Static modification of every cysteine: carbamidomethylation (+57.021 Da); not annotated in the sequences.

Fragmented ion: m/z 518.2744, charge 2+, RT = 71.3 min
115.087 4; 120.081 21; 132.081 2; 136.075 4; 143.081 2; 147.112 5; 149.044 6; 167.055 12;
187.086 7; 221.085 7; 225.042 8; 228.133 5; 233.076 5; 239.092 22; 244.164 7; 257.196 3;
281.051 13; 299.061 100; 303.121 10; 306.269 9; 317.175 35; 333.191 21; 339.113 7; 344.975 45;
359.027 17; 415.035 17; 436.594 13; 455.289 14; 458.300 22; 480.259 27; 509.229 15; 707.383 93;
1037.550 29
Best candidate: AAWGGLFWK - 0.99
Modified residues: none; Molecular formula: C53H70N12O10; Monoisotopic mass: 1034.5338 Da; Intensity explained: 35%; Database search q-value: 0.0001; Protein: FAD-binding FR-type domain-containing protein (CHLRE_11g481126v5, A0A2K3D8R9)
What each peak is: 707.383 = y6, 317.175 = y5-NH3++, 480.259 = y3, 333.191 = y2, 120.081 = immonium F, 228.133 = int GGL, 147.112 = y1, 115.087 = a2, 143.081 = b2

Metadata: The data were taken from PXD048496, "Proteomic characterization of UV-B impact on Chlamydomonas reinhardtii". Material from Chlamydomonas reinhardtii was analysed. Sample conditions: material: cells, membrane-enriched pellet; treatment: control (UV-B blocked); time: 16 h; medium: High Salt Medium. The protein sample was treated with trypsin for digestion. The experiment used Q Exactive HF as its mass spectrometer.